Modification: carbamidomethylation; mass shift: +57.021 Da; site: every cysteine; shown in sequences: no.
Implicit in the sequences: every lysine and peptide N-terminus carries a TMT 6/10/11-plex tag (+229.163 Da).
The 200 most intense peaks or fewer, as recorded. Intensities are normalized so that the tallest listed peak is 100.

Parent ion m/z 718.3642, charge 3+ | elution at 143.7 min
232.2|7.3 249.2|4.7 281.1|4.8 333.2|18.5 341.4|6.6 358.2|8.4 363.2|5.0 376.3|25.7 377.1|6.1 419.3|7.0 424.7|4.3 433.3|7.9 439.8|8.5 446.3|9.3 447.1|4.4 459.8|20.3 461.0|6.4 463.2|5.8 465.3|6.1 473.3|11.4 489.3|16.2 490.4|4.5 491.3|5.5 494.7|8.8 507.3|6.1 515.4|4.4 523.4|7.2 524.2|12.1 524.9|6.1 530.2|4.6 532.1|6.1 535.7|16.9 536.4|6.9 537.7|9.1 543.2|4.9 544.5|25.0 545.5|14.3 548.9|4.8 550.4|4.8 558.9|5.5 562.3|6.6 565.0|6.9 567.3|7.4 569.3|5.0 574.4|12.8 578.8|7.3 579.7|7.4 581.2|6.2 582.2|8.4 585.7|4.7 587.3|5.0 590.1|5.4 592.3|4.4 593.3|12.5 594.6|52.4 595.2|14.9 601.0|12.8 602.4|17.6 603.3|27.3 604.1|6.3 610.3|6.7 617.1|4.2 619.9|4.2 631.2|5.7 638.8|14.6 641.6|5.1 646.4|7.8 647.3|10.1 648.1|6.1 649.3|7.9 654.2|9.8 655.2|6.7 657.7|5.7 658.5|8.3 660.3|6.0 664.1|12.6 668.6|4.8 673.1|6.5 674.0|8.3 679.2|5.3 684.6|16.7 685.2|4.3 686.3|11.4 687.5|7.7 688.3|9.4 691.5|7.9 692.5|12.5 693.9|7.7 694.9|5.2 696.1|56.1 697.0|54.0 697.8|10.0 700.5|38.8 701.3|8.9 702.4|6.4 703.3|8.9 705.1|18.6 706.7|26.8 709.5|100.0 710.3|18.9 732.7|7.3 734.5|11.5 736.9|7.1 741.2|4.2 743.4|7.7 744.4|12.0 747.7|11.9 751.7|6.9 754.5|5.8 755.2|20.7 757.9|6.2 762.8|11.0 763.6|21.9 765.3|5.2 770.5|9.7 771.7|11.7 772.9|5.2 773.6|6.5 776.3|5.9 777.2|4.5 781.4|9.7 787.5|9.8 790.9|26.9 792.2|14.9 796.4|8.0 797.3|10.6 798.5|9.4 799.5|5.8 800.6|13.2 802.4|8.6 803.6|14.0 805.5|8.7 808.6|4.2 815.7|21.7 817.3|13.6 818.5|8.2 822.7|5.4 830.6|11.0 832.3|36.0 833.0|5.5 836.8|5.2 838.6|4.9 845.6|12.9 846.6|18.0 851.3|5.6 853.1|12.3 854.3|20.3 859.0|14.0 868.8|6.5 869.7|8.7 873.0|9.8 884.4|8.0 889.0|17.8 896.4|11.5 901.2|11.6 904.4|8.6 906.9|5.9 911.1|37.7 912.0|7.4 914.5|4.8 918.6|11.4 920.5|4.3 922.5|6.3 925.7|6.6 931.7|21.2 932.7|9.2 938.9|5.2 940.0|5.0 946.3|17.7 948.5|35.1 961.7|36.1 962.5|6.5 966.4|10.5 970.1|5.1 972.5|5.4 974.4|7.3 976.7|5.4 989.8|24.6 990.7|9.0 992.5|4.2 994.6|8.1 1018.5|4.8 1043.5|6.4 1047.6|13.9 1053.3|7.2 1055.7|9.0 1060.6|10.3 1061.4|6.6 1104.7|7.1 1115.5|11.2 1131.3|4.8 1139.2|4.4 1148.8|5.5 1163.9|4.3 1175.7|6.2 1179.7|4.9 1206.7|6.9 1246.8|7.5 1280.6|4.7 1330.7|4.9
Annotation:
* 232.2 = y2
* 333.2 = y3
* 446.3 = y4
* 524.2 = y9^2
* 574.4 = y5
* 594.6 = b9-H2O^2
* 603.3 = b9^2
* 703.3 = y6
* 805.5 = b5
* 817.3 = y7
* 818.5 = y7+i
* 911.1 = b14^2
* 918.6 = b6
* 948.5 = y8
* 961.7 = b15^2
* 1047.6 = y9
Candidate: DMLSELSTVMNEQITGR
Posterior probability: 90%
Other possibilities: none close
Mods: only the fixed ones | Formula: C86[13C]4H154N23[15N]O32S2 | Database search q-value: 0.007 | Source protein: Dedicator of cytokinesis protein 10 (DOCK10, Q96BY6) | Taxon: Homo sapiens | Measured neutral mass: 2152.071 Da | Order taken from the database: D1-E5, S7-T8, G16-R17

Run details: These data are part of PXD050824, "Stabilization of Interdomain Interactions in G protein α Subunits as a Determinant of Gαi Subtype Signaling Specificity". Origin (species): Homo sapiens. Protein cleavage by trypsin. Setup: Orbitrap Fusion, CID. The fragment scans are low resolution (about ±0.5 m/z).